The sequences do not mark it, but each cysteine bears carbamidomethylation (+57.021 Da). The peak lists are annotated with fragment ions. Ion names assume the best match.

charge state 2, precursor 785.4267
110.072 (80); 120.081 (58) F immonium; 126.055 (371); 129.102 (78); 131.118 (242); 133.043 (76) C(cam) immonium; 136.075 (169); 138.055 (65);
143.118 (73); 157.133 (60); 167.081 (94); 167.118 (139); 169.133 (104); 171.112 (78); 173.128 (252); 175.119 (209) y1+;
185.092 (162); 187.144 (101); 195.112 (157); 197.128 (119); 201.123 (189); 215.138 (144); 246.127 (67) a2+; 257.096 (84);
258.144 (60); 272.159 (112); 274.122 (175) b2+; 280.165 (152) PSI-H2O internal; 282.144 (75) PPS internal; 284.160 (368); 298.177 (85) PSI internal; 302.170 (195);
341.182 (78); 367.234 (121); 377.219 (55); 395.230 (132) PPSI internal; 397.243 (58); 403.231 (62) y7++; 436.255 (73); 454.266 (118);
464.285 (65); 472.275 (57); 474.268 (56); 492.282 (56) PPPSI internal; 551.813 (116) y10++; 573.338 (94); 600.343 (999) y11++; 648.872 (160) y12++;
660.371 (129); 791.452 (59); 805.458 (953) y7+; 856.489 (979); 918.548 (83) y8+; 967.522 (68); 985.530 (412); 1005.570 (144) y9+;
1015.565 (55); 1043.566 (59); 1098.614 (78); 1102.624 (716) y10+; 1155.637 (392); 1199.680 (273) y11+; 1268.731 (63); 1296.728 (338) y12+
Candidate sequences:
  ICPPPSIPTFATLR	near certain
Mods: only the fixed ones
Chemical formula: C72H116N18O19S
Mass error: +0.2 ppm
Intensity explained: 43%
From protein: Beta-2-glycoprotein 1 (APOH, P02749)
Organism: Homo sapiens
Peptide ends: one end was not made by the enzyme

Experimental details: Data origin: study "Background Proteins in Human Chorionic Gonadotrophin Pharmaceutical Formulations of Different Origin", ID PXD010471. Species sampled: Homo sapiens. Proteins were cut into peptides with trypsin. MS/MS on Q Exactive, fragmentation by HCD.